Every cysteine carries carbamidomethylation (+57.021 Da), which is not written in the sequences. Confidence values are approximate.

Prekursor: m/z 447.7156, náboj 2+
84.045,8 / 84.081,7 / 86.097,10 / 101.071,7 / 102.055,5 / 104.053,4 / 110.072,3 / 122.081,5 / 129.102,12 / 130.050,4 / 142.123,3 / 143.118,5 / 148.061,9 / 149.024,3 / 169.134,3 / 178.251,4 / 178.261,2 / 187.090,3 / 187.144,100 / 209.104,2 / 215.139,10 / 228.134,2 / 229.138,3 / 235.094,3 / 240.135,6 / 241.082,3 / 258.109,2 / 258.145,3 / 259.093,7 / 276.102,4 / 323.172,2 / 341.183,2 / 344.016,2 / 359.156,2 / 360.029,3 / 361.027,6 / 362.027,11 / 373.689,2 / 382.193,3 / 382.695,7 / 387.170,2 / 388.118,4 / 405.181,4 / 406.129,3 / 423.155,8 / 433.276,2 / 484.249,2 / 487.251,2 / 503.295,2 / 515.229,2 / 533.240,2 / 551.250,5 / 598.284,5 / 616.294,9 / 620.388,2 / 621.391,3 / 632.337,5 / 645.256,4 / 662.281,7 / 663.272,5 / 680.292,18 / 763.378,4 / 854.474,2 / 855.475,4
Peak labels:
y1 +E: 148.06
y3 +M[+15.9949]Q: 423.16
y4 +K: 551.25
y5 +E: 680.29
b2 +TI: 215.14
y1-H2O: 130.05
y2-H2O: 258.11
y2-NH3: 259.09
y3-CH4SO: 359.16
y3-NH3: 406.13
y4-CH4SO: 487.25
y4-H2O: 533.24
y5-CH4SO: 616.29
y5-H2O: 662.28
y5-NH3: 663.27
a2: 187.14
EK-H2O internal: 240.14
EK internal: 258.15
M[+15.9949]Q internal: 276.10
EKM[+15.9949]-H2O internal: 387.17
EKM[+15.9949] internal: 405.18
Imm-E-H2O: 84.05
Imm-K-NH3: 84.08
Imm-L/I: 86.10
Imm-Q: 101.07
Imm-E: 102.06
Imm-M: 104.05
First choice: TIEKM[+15.9949]QE
Certainty: 99%
Modified residues: oxidation on M5
Calculated monoisotopic mass: 893.4164 Da
Error: +0.2 ppm
Intensity explained: 65%
Bond coverage: 4 of 6
Species: Homo sapiens
Order not shown by the fragments: T1-I2, M5-Q6

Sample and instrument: Material from Homo sapiens was analysed. Experimental condition: material: cell lysate affinity pull-down; extract: anti-HA pull-down. Digested with Glu-C. Fragmentation was carried out by HCD, with Orbitrap Fusion Lumos as the instrument.